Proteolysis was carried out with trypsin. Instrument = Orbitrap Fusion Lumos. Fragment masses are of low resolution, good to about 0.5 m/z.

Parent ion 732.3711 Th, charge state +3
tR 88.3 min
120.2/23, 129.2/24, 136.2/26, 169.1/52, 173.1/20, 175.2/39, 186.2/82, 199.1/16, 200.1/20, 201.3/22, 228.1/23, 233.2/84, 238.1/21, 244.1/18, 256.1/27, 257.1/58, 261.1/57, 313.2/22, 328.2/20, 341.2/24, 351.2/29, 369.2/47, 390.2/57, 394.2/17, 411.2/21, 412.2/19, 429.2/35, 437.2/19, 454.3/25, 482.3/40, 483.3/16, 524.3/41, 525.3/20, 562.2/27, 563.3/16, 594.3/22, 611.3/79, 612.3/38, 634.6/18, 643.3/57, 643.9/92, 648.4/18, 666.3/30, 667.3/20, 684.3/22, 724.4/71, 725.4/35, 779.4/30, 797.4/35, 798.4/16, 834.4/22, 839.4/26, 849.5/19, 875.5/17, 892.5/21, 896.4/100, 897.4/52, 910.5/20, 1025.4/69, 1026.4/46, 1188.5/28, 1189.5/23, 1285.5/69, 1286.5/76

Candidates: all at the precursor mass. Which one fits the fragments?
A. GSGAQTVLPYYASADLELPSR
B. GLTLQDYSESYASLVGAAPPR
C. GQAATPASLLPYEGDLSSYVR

Option C.

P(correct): 99%
Identified fragments: 136.2 is immonium Y; 169.1 is b(2)-NH3; 175.2 is y(1); 186.2 is b(2); 256.1 is y(2)-H2O; 257.1 is b(3); 328.2 is b(4); 411.2 is b(5)-H2O; 429.2 is b(5); 437.2 is y(3); 524.3 is y(4); 594.3 is y(5)-NH3; 611.3 is y(5); 612.3 is y(5) iso1; 643.3 is y(11)++; 666.3 is b(8)-H2O; 684.3 is b(8); 724.4 is y(6); 725.4 is y(6) iso1; 779.4 is b(9)-H2O; 797.4 is b(9); 798.4 is b(9) iso1; 839.4 is y(7); 892.5 is b(10)-H2O; 896.4 is y(8); 897.4 is y(8) iso1; 910.5 is b(10); 1025.4 is y(9); 1026.4 is y(9) iso1; 1188.5 is y(10); 1189.5 is y(10) iso1; 1285.5 is y(11)